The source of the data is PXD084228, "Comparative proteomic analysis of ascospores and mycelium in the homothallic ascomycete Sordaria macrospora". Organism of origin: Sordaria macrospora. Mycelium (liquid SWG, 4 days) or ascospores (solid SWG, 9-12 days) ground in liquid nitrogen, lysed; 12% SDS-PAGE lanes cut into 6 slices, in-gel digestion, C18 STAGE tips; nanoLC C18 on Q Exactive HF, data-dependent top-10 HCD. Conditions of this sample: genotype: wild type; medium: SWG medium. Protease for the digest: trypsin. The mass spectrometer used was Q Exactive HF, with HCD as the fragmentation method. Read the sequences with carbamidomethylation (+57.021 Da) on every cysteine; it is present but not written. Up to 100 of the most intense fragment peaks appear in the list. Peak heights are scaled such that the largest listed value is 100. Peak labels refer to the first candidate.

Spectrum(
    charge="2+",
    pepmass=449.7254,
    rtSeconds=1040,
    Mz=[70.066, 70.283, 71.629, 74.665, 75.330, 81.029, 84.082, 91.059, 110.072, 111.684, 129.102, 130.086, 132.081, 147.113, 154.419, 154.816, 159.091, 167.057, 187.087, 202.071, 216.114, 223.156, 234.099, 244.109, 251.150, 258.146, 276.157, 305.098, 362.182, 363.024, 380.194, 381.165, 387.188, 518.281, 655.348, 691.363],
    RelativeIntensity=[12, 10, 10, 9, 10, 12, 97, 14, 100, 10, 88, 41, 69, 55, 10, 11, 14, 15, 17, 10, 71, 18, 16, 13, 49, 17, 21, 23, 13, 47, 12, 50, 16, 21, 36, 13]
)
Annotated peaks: 147.113 y1 | 276.157 y2 | 518.281 y4 | 655.348 y5 | 244.109 b2 | 381.165 b3 | 129.102 y1-H2O | 130.086 y1-NH3 | 258.146 y2-H2O | 387.188 y3-H2O | 216.114 a2 | 223.156 int(HL-CO) | 251.150 int(HL) | 362.182 int(HLE-H2O) | 380.194 int(HLE) | 84.082 immonium K-NH3 | 110.072 immonium H | 159.091 immonium W
Proposed sequence: GWHLEEK
Assignment confidence: 0.95
Close rivals: none
Chemical formula: C41H59N11O12
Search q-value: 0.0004
Protein's organism: Sordaria macrospora
Measured neutral mass: 897.436 Da